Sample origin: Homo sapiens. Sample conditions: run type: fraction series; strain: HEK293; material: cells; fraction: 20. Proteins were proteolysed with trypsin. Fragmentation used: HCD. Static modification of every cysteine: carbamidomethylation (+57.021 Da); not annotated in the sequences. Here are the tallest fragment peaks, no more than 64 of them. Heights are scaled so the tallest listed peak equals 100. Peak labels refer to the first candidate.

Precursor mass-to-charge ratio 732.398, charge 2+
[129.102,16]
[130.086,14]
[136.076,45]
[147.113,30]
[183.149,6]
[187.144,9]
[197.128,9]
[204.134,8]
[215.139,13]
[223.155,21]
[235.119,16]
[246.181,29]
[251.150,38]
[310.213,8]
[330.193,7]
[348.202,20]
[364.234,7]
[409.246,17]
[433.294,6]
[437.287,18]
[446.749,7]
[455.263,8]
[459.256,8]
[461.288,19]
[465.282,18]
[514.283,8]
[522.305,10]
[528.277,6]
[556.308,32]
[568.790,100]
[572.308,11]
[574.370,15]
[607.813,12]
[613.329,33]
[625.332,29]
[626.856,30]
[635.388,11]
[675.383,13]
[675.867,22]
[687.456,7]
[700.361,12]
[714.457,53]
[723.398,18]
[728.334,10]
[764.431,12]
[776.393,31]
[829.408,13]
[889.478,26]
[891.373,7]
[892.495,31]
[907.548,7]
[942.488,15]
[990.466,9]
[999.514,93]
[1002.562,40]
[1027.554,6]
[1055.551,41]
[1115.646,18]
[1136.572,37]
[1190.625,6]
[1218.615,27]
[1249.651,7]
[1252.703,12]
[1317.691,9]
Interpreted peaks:
- 129.102: y1-H2O
- 130.086: y1-NH3
- 136.076: imm Y
- 147.113: y1
- 187.144: a2
- 197.128: b2-H2O
- 215.139: b2
- 223.155: int LH-CO
- 246.181: y2
- 251.150: int LH
- 310.213: b3-H2O
- 409.246: y3
- 437.287: a4
- 446.749: b8++
- 465.282: b4
- 522.305: b5
- 528.277: b9++
- 568.790: y9++
- 572.308: y4
- 625.332: y10++
- 635.388: b6
- 700.361: y5
- 723.398: parent-H2O++
- 764.431: b7
- 829.408: y6
- 892.495: b8
- 942.488: y7
- 999.514: y8
- 1027.554: a9
- 1055.551: b9
- 1136.572: y9
- 1190.625: a10
- 1218.615: b10
- 1249.651: y10
- 1317.691: b11
Proposed sequence: LTLHGLQ[Deamidated]QYYVK
Estimated confidence: 98%
Modifications: deamidation on Q7; Calculated mass: 1462.7820 Da; Cleavages seen: 10 of 11; Observed mass: 1462.781 Da; Residues whose order the peaks leave open: L1-T2